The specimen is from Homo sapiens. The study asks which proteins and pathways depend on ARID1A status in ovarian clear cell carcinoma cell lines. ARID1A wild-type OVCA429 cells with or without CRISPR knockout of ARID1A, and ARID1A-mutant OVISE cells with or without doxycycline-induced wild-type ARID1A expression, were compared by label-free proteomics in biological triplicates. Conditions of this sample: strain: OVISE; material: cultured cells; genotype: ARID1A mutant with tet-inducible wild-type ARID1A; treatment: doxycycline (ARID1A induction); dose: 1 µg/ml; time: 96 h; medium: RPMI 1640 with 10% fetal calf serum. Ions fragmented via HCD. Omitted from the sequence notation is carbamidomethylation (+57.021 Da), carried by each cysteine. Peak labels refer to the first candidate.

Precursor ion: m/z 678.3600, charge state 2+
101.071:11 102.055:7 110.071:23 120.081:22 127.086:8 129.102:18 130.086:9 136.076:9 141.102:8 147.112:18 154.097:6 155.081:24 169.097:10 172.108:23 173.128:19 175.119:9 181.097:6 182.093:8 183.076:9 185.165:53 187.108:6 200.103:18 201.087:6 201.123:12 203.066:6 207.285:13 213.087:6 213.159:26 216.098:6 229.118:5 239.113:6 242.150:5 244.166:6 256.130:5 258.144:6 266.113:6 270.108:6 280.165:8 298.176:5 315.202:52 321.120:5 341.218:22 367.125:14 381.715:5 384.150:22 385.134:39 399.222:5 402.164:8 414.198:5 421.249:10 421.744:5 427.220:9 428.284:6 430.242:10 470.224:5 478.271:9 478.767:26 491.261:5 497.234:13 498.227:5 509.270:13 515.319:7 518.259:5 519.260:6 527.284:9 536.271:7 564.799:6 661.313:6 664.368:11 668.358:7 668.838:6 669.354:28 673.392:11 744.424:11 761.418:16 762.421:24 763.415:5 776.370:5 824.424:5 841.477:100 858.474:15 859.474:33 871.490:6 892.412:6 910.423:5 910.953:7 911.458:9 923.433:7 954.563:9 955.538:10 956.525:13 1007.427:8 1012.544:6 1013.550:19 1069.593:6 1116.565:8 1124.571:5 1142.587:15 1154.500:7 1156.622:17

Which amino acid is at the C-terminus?
K, that is, lysine.

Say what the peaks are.
a1 (101.071), y1-H2O (129.102), y1-NH3 (130.086), y1 (147.112), a2 (172.108), b2-H2O (182.093), b2-NH3 (183.076), b2 (200.103), y2-NH3 (201.123), int. PAS (256.130), b3-NH3 (270.108), y3-NH3 (298.176), y3 (315.202), b4-H2O (384.150), b4-NH3 (385.134), b4 (402.164), int. PASAS (414.198), y9++ (421.249), y4 (428.284), b5-H2O (497.234), b5-NH3 (498.227), y5 (515.319), int. PASASL (527.284), prec-H2O++ (669.354), y7 (673.392), y8 (744.424), y9 (841.477), b10-H2O (910.423), y10 (954.563), y11 (1069.593), y12 (1156.622)

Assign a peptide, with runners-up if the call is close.
QASDLPASASLPAK
Match probability: 99%

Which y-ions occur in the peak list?
y1, y3, y4, y5, y7, y8, y9, y10, y11 and y12.

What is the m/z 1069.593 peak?
m/z 1069.593 is identified as y11, representing the last 11 residues (DLPASASLPAK), charge 1+.